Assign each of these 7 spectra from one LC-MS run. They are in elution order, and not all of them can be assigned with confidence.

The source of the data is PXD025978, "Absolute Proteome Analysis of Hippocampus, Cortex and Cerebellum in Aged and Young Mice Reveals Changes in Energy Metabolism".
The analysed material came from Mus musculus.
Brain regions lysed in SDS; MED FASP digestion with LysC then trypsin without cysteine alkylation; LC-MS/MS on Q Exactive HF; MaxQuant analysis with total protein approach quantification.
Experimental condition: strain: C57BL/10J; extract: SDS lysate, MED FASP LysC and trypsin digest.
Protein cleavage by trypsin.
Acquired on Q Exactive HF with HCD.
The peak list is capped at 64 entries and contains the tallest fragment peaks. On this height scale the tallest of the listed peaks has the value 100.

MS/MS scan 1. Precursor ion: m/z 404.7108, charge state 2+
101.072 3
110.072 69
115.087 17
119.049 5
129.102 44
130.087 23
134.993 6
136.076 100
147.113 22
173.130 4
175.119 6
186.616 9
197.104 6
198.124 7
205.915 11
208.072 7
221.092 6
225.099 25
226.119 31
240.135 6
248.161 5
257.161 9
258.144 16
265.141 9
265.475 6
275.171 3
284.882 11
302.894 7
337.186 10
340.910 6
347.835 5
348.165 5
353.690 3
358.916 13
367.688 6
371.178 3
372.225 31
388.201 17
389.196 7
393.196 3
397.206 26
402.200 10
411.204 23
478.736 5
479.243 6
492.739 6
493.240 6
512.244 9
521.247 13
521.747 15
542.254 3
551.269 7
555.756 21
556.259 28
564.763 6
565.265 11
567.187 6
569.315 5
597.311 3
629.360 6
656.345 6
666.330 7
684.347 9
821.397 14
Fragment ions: no assignments
ID: unidentified

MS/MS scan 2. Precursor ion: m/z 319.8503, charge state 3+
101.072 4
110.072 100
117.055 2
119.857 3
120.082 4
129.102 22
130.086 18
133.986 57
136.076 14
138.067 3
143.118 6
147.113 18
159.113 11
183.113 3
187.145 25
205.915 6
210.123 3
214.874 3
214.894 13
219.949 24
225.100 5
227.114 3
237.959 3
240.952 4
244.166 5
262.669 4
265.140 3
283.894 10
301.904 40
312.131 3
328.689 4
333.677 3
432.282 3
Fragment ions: no assignments
ID: not identified

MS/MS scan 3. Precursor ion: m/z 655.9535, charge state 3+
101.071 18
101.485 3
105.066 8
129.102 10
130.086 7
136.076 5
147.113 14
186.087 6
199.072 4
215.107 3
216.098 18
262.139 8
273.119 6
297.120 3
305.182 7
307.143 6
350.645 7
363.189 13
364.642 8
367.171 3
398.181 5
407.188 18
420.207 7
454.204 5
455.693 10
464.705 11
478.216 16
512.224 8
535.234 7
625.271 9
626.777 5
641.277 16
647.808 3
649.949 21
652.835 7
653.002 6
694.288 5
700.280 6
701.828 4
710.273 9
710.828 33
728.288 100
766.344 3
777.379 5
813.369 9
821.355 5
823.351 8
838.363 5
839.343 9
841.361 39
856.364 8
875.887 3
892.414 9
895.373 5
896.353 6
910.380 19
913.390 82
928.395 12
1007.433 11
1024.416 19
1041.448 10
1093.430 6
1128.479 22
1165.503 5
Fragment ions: 147.113 -> y1; 307.143 -> y3; 626.777 -> y12^2+; 710.828 -> y14^2+; 875.887 -> y17^2+; 216.098 -> b2; 910.380 -> b18^2+; 129.102 -> y1-18; 130.086 -> y1-17; 701.828 -> y14-18^2+; 766.344 -> y15-17^2+; 199.072 -> b2-17; 821.355 -> b16-18^2+; 101.071 -> a1; 649.949 -> parent-18^3+
ID: QSDSQPASDSLSRQGDCGK
ID confidence: uncertain
Apparently also in the isolation window: ATGHSGGGCISQGQSYDTDK, charge 3, m/z 656.95; its peaks: 262.139 -> y2; 363.189 -> y3; 367.171 -> b4; 454.204 -> b5; 478.216 -> y4; 625.271 -> b8; 641.277 -> y5; 841.361 -> b10; 856.364 -> y7; 913.390 -> y8; 928.395 -> b11; 1041.448 -> y9; 1128.479 -> y10

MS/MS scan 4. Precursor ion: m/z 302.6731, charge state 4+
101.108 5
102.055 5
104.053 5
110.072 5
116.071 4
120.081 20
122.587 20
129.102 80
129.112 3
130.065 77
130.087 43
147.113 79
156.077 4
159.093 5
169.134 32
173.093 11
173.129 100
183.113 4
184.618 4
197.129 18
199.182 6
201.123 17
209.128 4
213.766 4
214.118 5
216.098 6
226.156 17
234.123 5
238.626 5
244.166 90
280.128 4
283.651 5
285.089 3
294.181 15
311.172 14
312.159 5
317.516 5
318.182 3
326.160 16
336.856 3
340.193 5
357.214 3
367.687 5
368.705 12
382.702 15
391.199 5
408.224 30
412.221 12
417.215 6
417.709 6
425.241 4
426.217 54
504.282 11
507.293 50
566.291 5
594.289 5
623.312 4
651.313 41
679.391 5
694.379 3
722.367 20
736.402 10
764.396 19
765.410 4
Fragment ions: 147.113 -> y1; 244.166 -> y2; 122.587 -> y2^2+; 317.516 -> y8^3+; 504.282 -> y9^2+; 201.123 -> b2; 426.217 -> b8^2+; 129.102 -> y1-18; 130.087 -> y1-17; 226.156 -> y2-18; 183.113 -> b2-18; 417.215 -> b8-18^2+; 417.709 -> b8-17^2+; 173.129 -> a2; 101.108 -> imm. K; 110.072 -> imm. H; 129.112 -> imm. R; 159.093 -> imm. W
ID: SLGHRGWGLPK
ID confidence: favoured

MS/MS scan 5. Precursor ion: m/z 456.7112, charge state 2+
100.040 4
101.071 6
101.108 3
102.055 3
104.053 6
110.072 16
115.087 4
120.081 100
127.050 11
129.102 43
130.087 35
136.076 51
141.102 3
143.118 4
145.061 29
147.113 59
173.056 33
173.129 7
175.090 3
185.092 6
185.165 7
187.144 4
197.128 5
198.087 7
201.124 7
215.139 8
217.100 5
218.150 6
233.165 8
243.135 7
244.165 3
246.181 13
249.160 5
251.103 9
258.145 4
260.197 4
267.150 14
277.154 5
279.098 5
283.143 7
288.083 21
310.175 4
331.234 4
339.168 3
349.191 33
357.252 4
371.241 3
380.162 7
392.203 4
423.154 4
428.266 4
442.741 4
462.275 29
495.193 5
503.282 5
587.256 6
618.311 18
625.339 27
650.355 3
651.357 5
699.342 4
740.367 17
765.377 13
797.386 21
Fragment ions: 147.113 -> y1; 218.150 -> y2; 625.339 -> y5; 797.386 -> y7; 288.083 -> b3; 129.102 -> y1-18; 130.087 -> y1-17; 201.124 -> y2-17; 101.108 -> imm. K; 104.053 -> imm. M; 136.076 -> imm. Y
ID: DDGIMYAK
ID confidence: outside chance
Not ruled out: DGDIMYAK (outside chance)
The peaks leave doubt about the order of one residue pair.

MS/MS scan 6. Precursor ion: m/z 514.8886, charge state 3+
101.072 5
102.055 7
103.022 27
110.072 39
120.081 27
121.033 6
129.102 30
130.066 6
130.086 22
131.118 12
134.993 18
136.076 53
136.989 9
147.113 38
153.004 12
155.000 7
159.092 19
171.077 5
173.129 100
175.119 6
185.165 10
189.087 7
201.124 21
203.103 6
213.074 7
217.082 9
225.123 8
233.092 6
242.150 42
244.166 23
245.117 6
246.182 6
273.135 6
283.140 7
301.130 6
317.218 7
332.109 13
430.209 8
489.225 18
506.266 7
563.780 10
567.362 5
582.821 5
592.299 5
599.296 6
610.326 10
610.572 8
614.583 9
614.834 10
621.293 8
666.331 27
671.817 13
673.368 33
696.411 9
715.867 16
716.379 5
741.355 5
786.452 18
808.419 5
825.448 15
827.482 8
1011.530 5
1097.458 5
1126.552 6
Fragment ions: 147.113 -> y1; 244.166 -> y2; 741.355 -> y6; 129.102 -> y1-18; 130.086 -> y1-17; 110.072 -> imm. H; 120.081 -> imm. F; 136.076 -> imm. Y; 159.092 -> imm. W
ID: YDSTGMFHWCAPK
ID confidence: uncertain

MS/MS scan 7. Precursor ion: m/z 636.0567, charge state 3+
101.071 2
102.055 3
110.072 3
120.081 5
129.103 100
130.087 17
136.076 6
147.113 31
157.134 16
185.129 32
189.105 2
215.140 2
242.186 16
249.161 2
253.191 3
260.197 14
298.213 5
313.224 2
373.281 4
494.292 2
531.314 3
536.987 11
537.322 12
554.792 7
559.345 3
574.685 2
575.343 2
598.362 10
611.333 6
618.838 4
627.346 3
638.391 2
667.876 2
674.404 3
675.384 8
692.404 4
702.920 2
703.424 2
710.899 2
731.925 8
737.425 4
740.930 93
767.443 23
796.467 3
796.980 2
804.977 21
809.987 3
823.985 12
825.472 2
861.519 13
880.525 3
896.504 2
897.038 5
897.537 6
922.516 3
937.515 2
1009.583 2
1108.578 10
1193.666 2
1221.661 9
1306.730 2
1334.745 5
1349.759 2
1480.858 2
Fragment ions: no assignments
ID: no peptide assigned